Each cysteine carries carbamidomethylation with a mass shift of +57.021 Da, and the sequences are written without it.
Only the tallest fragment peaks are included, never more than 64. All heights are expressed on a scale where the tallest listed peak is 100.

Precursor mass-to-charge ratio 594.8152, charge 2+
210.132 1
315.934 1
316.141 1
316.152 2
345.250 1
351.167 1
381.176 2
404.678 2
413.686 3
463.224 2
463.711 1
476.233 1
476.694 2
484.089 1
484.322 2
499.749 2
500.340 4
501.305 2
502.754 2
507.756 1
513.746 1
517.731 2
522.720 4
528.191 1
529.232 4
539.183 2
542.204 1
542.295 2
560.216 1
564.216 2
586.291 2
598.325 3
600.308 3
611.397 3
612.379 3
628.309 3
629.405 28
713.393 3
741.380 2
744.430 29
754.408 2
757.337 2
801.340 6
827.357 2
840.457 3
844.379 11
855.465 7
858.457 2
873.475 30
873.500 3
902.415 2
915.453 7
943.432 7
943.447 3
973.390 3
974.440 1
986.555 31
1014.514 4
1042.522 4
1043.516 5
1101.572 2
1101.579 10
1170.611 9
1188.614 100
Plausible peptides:
1. SDLEDQRVVK | secure
Explained intensity: 76%
Bond coverage: 8 of 9
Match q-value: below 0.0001
Precursor neutral mass: 1187.616 Da
Residues the ladder does not order: Q6-R7
Peaks accounted for: 345.25 (y3+), 629.41 (y5+), 744.43 (y6+), 873.48 (y7+), 986.56 (y8+), 1101.58 (y9+), 316.15 (b3+), 560.22 (b5+), 844.38 (b7+), 943.45 (b8+), 1042.52 (b9+), 484.32 (y4-NH3+), 612.38 (y5-NH3+), 855.47 (y7-H2O+), 542.30 (y9-H2O++), 542.20 (b5-H2O+), 827.36 (b7-NH3+), 413.69 (b7-H2O++), 463.22 (b8-H2O++), 463.71 (b8-NH3++), 915.45 (a8+), 1014.51 (a9+), 586.29 (p-NH3++), 1188.61 (p+), 529.23 (EDQR internal), 1043.52 (b9+ isotope)

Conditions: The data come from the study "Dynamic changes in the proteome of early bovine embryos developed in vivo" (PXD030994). Organism(s): Bos taurus. Conditions of this sample: strain: Holstein (donor dams); material: pooled embryos; setting: developed in vivo; time: 8-12 cell stage. Enzyme used for proteolysis: trypsin. The instrument was timsTOF Pro.